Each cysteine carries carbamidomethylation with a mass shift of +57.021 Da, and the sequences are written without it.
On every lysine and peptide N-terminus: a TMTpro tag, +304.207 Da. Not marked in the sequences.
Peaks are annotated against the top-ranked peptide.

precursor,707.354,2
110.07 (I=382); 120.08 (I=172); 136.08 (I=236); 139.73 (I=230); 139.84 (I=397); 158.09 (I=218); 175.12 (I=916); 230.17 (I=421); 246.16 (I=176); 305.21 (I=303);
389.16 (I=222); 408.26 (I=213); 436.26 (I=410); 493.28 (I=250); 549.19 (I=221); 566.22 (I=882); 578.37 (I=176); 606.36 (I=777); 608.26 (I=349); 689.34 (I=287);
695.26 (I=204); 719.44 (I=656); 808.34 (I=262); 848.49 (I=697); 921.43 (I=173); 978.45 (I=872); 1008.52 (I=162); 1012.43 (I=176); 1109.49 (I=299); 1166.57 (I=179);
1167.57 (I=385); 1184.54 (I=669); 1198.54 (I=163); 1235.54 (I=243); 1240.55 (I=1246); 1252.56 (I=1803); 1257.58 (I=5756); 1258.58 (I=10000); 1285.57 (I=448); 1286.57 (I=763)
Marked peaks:
* 175.12 = y1 +R
* 246.16 = y2 +A
* 566.22 = y4 +CC
* 695.26 = y5 +E
* 808.34 = y6 +L
* 921.43 = y7 +L
* 978.45 = y8 +G
* 436.26 = b1 +M
* 493.28 = b2 +G
* 606.36 = b3 +L
* 719.44 = b4 +L
* 848.49 = b5 +E
* 1008.52 = b6 +C
* 158.09 = y1-17
* 389.16 = y3-17
* 549.19 = y4-17
* 408.26 = a1
* 578.37 = a3
* 305.21 = cleaved tag
Matches: {"MGLLECCAR": "99%"}
PTMs: only the fixed ones
Theoretical neutral mass: 1412.6899 Da
Cleavages seen: 8 of 8
Organism: Mus musculus
Neutral mass: 1412.693 Da
Residues whose order the peaks leave open: none

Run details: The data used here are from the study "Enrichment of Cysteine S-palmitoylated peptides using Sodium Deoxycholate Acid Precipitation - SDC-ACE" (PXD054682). Species in the dataset: Acyrthosiphon pisum and Mus musculus. Digestion enzyme: trypsin. Note that fragmentation was by HCD.